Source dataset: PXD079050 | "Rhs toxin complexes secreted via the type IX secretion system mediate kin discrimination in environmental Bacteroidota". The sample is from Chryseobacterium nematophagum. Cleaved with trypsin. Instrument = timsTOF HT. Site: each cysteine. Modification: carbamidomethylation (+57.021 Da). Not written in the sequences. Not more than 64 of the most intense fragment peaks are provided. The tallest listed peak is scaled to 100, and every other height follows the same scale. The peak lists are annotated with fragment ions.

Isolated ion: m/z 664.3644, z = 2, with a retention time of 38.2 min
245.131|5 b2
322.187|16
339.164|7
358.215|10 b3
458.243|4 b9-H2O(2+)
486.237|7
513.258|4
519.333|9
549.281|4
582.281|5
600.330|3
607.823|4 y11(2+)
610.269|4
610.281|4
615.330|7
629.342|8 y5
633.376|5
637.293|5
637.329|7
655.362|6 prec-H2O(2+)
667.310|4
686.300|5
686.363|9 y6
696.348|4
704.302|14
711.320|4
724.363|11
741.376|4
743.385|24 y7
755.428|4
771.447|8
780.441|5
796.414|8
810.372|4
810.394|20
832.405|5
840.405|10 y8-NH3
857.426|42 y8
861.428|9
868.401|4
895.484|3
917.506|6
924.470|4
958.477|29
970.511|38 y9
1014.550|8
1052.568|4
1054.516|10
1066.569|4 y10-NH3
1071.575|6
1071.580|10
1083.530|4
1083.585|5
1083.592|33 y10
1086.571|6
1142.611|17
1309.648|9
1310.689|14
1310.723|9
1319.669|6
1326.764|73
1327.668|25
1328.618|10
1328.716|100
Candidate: LMLLNGGPHFTK (secure)
Mods: none; Monoisotopic mass: 1326.7118 Da; Precursor mass error: +1.8 ppm; Explained intensity: 26%; Bonds covered: 7 of 11; Precursor neutral mass: 1326.714 Da; Order taken from the database: P8-K12